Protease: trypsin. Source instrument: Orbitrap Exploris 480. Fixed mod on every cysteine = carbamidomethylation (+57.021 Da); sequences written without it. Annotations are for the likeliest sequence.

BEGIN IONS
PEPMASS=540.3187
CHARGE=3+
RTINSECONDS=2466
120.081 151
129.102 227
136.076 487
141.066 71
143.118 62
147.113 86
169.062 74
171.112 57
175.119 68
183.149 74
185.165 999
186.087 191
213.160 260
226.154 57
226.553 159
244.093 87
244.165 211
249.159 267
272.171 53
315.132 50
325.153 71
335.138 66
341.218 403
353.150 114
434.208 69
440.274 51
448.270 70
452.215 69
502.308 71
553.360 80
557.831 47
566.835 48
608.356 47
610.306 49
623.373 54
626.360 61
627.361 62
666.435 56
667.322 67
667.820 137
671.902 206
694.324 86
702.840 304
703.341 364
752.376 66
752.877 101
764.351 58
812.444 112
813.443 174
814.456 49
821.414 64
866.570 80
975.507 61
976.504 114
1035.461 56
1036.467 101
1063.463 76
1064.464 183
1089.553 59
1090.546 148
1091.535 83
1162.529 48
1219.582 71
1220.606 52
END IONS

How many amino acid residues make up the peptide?
13 residues.

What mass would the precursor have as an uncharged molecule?
Applying (m/z − 1.00728) × 3 yields 1617.934 Da.

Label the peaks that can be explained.
147.113 (y1), 440.274 (y3), 553.360 (y4), 666.435 (y5), 866.570 (y7), 502.308 (y8(2+)), 566.835 (y9(2+)), 623.373 (y10(2+)), 671.902 (y11(2+)), 448.270 (y11(3+)), 129.102 (y1-18), 557.831 (y9-18(2+)), 249.159 (a2), 136.076 (immonium Y)

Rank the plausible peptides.
YLPLEHSLILHRK
Estimated confidence: 0.99